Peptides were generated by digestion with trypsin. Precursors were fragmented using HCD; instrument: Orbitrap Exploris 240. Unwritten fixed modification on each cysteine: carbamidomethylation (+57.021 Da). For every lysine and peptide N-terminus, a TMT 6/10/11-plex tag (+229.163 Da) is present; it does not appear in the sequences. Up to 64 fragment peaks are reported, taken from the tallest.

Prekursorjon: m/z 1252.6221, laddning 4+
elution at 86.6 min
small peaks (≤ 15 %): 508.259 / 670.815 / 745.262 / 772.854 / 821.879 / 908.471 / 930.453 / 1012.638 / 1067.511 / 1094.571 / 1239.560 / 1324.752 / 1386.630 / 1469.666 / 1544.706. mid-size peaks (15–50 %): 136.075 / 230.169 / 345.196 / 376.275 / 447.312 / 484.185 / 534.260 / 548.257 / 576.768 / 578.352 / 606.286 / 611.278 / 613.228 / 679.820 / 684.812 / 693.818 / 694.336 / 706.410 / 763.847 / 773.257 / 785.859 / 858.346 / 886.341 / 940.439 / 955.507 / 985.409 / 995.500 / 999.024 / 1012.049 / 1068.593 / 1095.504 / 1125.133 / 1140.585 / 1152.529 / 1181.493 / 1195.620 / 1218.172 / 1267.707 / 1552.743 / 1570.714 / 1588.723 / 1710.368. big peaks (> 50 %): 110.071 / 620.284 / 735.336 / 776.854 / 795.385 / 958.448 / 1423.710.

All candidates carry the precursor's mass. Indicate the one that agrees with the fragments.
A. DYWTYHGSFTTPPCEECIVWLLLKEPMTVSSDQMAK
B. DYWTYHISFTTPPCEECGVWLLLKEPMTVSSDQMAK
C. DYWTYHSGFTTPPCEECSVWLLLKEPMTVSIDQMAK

Answer: A (DYWTYHGSFTTPPCEECIVWLLLKEPMTVSSDQMAK). Matched b and y ions by option: 32 for A, 23 for B and 18 for C.

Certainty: high
Fragment assignments: [(110.07, "imm(H)"), (136.08, "imm(Y)"), (230.17, "intact tag"), (345.20, "b1"), (376.28, "y1"), (447.31, "y2"), (484.19, "int(PPCE)"), (508.26, "b2"), (548.26, "b6(2+)"), (576.77, "b7(2+)"), (578.35, "y3"), (611.28, "b8-H2O(2+)"), (613.23, "int(PPCEE)"), (620.28, "b8(2+)"), (684.81, "b9-H2O(2+)"), (693.82, "b9(2+)"), (694.34, "b3"), (706.41, "y4"), (735.34, "b10-H2O(2+)"), (773.26, "int(PPCEEC)"), (785.86, "b11-H2O(2+)"), (795.39, "b4"), (908.47, "y6"), (930.45, "a5"), (940.44, "b5-H2O"), (955.51, "y13(2+)"), (958.45, "b5"), (995.50, "y7"), (1012.05, "y14(2+)"), (1067.51, "a6"), (1068.59, "y15(2+)"), (1094.57, "y8"), (1095.50, "b6"), (1125.13, "y16(2+)"), (1140.59, "y25(3+)"), (1152.53, "b7"), (1195.62, "y9"), (1218.17, "y17(2+)"), (1239.56, "b8"), (1267.71, "y18(2+)"), (1386.63, "b9"), (1423.71, "y11"), (1469.67, "b10-H2O"), (1552.74, "y12"), (1570.71, "b11-H2O"), (1588.72, "b11"), (1710.37, "y25(2+)")]